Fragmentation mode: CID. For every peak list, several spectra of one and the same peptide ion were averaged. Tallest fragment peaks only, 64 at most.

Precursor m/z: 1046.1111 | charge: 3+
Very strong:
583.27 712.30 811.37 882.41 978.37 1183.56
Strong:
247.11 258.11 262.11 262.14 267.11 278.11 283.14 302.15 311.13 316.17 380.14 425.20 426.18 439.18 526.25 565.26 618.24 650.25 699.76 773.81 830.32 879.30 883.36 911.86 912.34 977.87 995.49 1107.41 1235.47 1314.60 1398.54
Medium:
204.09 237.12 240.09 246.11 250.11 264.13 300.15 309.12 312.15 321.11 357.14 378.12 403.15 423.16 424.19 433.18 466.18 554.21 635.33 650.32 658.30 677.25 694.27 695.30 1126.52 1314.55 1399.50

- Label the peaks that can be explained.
  262.14 → y2
425.20 → y3
526.25 → y4
583.27 → y5
712.30 → y6
811.37 → y7
882.41 → y8
995.49 → y9
1126.52 → y10
1183.56 → y11
1314.60 → y12
378.12 → b3
879.30 → b7
978.37 → b8
1107.41 → b9
554.21 → b9^2+
1235.47 → b10
618.24 → b10^2+
1398.54 → b11
699.76 → b11^2+
830.32 → b13^2+
911.86 → b14^2+
565.26 → y5-H2O
283.14 → y5-H2O^2+
240.09 → int. EQ-H2O
250.11 → int. NY-CO
258.11 → int. EQ
262.11 → int. FN
278.11 → int. NY
300.15 → int. AVE
302.15 → int. GML
311.13 → int. YF
316.17 → int. MLA
380.14 → int. TYD
433.18 → int. MGML
466.18 → int. NYMG

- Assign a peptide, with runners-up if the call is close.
  DDFDRDDVEQYFNYMGMLAVEGTYDK
Assignment confidence: firm, 99%